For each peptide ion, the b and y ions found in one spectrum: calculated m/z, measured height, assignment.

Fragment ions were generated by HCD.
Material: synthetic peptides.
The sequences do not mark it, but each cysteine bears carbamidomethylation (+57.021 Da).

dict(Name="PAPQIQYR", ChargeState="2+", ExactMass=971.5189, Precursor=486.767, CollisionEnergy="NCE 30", peak_mz=np.array([169.097, 175.119, 338.182, 394.208, 402.722, 438.240, 466.241, 579.325, 707.383, 804.436, 875.473]), rel_int=np.array([210, 20, 30, 140, 1000, 60, 70, 240, 150, 690, 100]), annotation=["b2", "y1", "y2", "b4", "y6++", "y7++", "y3", "y4", "y5", "y6", "y7"])

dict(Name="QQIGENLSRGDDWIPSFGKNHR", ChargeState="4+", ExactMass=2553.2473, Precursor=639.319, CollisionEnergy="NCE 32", peak_mz=np.array([175.119, 257.124, 277.662, 306.172, 312.178, 370.208, 379.706, 423.222, 426.221, 427.230, 471.749, 528.291, 554.316, 562.282, 591.292, 599.794, 611.337, 628.987, 657.308, 667.001, 678.844, 710.016, 710.352, 729.023, 736.357, 748.366, 758.406, 766.717, 783.400, 809.404, 845.438, 855.416, 942.490, 1064.520, 1356.681]), rel_int=np.array([100, 100, 10, 30, 30, 20, 80, 90, 50, 10, 990, 50, 40, 10, 50, 20, 180, 20, 140, 50, 20, 30, 40, 190, 30, 20, 120, 70, 10, 20, 180, 20, 1000, 20, 40]), annotation=["y1", "b2", "y4++", "y5++", "y2", "b3", "y6++", "y7++", "y3", "b4", "y8++", "y9++", "y4", "y14+++", "y15+++", "b11++", "y5", "y16+++", "b12++", "y17+++", "y11++", "y18+++", "b19+++", "y19+++", "y12++", "b20+++", "y6", "y20+++", "b7", "y21+++", "y7", "b15++", "y8", "y18++", "y11"])

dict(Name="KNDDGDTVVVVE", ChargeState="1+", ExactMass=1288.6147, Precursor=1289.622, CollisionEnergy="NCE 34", peak_mz=np.array([243.145, 247.129, 346.197, 358.172, 473.199, 530.221, 645.247, 746.295, 845.364, 944.432, 1043.500, 1142.569]), rel_int=np.array([70, 40, 10, 170, 420, 70, 620, 270, 890, 1000, 550, 220]), annotation=["b2", "y2", "y3", "b3", "b4", "b5", "b6", "b7", "b8", "b9", "b10", "b11"])

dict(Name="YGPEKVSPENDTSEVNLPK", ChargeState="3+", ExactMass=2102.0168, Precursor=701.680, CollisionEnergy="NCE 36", peak_mz=np.array([147.113, 221.092, 244.166, 357.250, 447.187, 471.293, 570.361, 575.282, 671.828, 674.351, 699.404, 761.383, 786.436, 887.483, 987.478, 1002.510, 1116.553, 1342.649, 1429.681]), rel_int=np.array([120, 150, 1000, 170, 100, 180, 200, 60, 30, 140, 170, 220, 400, 160, 120, 100, 100, 30, 50]), annotation=["y1", "b2", "y2", "y3", "b4", "y4", "y5", "b5", "y12++", "b6", "y6", "b7", "y7", "y8", "b9", "y9", "y10", "y12", "y13"])

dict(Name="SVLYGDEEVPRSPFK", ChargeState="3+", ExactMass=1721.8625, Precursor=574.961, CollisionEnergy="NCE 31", peak_mz=np.array([147.113, 187.108, 300.192, 366.214, 391.234, 415.748, 478.266, 480.269, 544.790, 602.304, 630.815, 634.367, 712.346, 731.420, 768.888, 830.488, 959.531, 1088.573, 1203.600, 1260.622, 1423.685]), rel_int=np.array([160, 600, 190, 10, 40, 30, 30, 30, 140, 90, 850, 30, 1000, 540, 770, 120, 80, 40, 20, 120, 10]), annotation=["y1", "b2", "b3", "y6++", "y3", "y7++", "y4", "y8++", "y9++", "y10++", "y11++", "y5", "y12++", "y6", "y13++", "y7", "y8", "y9", "y10", "y11", "y12"])

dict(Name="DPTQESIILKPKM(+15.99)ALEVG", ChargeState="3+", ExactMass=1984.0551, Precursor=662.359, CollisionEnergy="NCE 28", peak_mz=np.array([175.108, 213.087, 304.150, 314.135, 442.193, 494.778, 551.320, 571.236, 658.268, 707.921, 771.352, 772.442, 784.921, 836.471, 841.463, 860.455, 884.436, 886.995, 905.985, 988.550, 997.520]), rel_int=np.array([1000, 471, 118, 353, 294, 59, 118, 294, 177, 294, 353, 353, 118, 588, 177, 412, 412, 588, 647, 118, 588]), annotation=["y2", "b2", "y3", "b3", "b4", "y9++", "y10++", "b5", "b6", "y13++", "b7", "y14++", "b14++", "y15++", "b15++", "y8", "b8", "y16++", "b16++", "y9", "b9"])

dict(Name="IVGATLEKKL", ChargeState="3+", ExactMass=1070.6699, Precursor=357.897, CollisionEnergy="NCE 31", peak_mz=np.array([132.102, 213.160, 260.197, 270.181, 315.713, 366.237, 388.292, 401.755, 406.747, 430.266, 470.795, 479.800, 517.334, 630.419, 731.466, 802.503, 859.525]), rel_int=np.array([260, 330, 740, 70, 190, 790, 700, 310, 20, 1000, 80, 350, 690, 550, 490, 160, 510]), annotation=["y1", "b2", "y2", "b3", "y5++", "y6++", "y3", "y7++", "b8++", "y8++", "b9++", "y9++", "y4", "y5", "y6", "y7", "y8"])

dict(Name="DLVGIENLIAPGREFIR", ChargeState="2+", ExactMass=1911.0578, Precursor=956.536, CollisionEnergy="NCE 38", peak_mz=np.array([175.119, 229.118, 288.203, 328.187, 385.208, 435.271, 473.267, 498.292, 529.809, 564.314, 586.351, 627.335, 643.372, 707.894, 720.415, 741.378, 764.436, 777.437, 792.946, 842.481, 854.462, 874.489, 899.023, 945.526, 967.546, 1058.611, 1171.695, 1285.738, 1414.780, 1477.801, 1584.886, 1624.869, 1737.953]), rel_int=np.array([790, 780, 60, 290, 600, 220, 80, 140, 120, 120, 110, 100, 500, 70, 30, 80, 80, 30, 270, 220, 150, 270, 1000, 190, 20, 180, 50, 70, 100, 20, 20, 20, 20]), annotation=["y1", "b2", "y2", "b3", "b4", "y3", "y8++", "b5", "y9++", "y4", "y10++", "b6", "y11++", "y12++", "y5", "b7", "y13++", "y6", "y14++", "y15++", "b8", "y7", "y16++", "y8", "b9", "y9", "y10", "y11", "y12", "b14", "y14", "b15", "b16"])

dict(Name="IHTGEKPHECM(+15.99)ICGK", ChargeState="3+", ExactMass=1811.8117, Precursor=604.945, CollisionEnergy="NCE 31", peak_mz=np.array([147.113, 204.134, 251.150, 352.198, 364.165, 477.249, 525.712, 538.262, 574.238, 595.275, 624.284, 638.286, 668.792, 702.807, 725.334, 731.318, 781.842, 784.315, 805.350, 850.371, 913.358, 1050.417, 1147.469]), rel_int=np.array([70, 150, 1000, 120, 180, 30, 30, 20, 100, 10, 20, 70, 40, 20, 30, 230, 930, 70, 10, 70, 60, 30, 150]), annotation=["y1", "y2", "b2", "b3", "y3", "y4", "y8++", "b5", "y9++", "b10++", "y5", "y10++", "b11++", "y11++", "b12++", "y12++", "y13++", "y6", "b13++", "y14++", "y7", "y8", "y9"])

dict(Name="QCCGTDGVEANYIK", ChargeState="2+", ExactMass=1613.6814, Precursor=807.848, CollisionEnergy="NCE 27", peak_mz=np.array([147.113, 260.197, 289.096, 423.260, 449.127, 506.149, 537.303, 608.340, 663.803, 722.223, 737.383, 743.819, 779.245, 836.451, 878.313, 893.473, 1007.356, 1008.500, 1109.547, 1166.569, 1192.436, 1326.599, 1355.499, 1486.630]), rel_int=np.array([290, 280, 530, 260, 160, 30, 290, 540, 290, 80, 970, 200, 20, 180, 70, 1000, 60, 750, 300, 630, 40, 510, 20, 10]), annotation=["y1", "y2", "b2", "y3", "b3", "b4", "y4", "y5", "y12++", "b6", "y6", "y13++", "b7", "y7", "b8", "y8", "b9", "y9", "y10", "y11", "b11", "y12", "b12", "y13"])

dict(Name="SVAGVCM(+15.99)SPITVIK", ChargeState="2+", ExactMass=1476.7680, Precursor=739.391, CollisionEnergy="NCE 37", peak_mz=np.array([147.113, 187.108, 258.145, 260.197, 315.166, 359.265, 414.235, 460.313, 532.778, 573.397, 670.450, 757.482, 808.333, 904.517, 1064.548, 1163.616, 1220.638, 1291.675]), rel_int=np.array([403, 1000, 224, 463, 463, 209, 45, 522, 224, 45, 627, 567, 15, 209, 328, 30, 75, 45]), annotation=["y1", "b2", "b3", "y2", "b4", "y3", "b5", "y4", "y9++", "y5", "y6", "y7", "b8", "y8", "y9", "y10", "y11", "y12"])

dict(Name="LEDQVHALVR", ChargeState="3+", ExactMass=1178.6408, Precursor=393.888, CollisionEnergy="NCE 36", peak_mz=np.array([175.119, 243.134, 274.187, 298.187, 347.722, 387.271, 458.309, 469.264, 595.367, 694.436, 822.494, 937.521]), rel_int=np.array([500, 60, 120, 540, 40, 300, 980, 30, 1000, 300, 60, 10]), annotation=["y1", "b2", "y2", "y5++", "y6++", "y3", "y4", "y8++", "y5", "y6", "y7", "y8"])

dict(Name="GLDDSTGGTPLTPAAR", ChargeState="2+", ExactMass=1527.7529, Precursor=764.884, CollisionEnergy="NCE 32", peak_mz=np.array([171.113, 175.119, 246.156, 286.140, 317.193, 401.167, 414.246, 488.199, 515.294, 589.246, 628.378, 646.268, 703.289, 725.430, 804.337, 826.478, 883.500, 940.521, 1041.569, 1128.601, 1243.628, 1358.655]), rel_int=np.array([150, 90, 30, 100, 10, 60, 580, 40, 160, 30, 40, 10, 20, 1000, 20, 130, 210, 530, 270, 120, 40, 40]), annotation=["b2", "y1", "y2", "b3", "y3", "b4", "y4", "b5", "y5", "b6", "y6", "b7", "b8", "y7", "b9", "y8", "y9", "y10", "y11", "y12", "y13", "y14"])

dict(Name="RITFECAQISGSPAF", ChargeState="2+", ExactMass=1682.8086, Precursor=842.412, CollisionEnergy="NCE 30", peak_mz=np.array([166.086, 237.123, 270.192, 334.176, 371.240, 421.208, 439.713, 503.742, 518.309, 560.284, 565.262, 603.800, 632.311, 647.351, 675.827, 678.346, 724.354, 759.872, 807.382, 878.419, 1006.477, 1119.562, 1206.594, 1263.615, 1350.647]), rel_int=np.array([60, 100, 20, 1000, 20, 90, 60, 90, 30, 50, 30, 50, 20, 90, 20, 30, 20, 40, 70, 110, 300, 220, 150, 110, 620]), annotation=["y1", "y2", "b2", "y3", "b3", "y4", "b7++", "b8++", "b4", "b9++", "y6", "b10++", "b11++", "b5", "b12++", "y7", "b13++", "b14++", "b6", "b7", "b8", "b9", "b10", "b11", "b12"])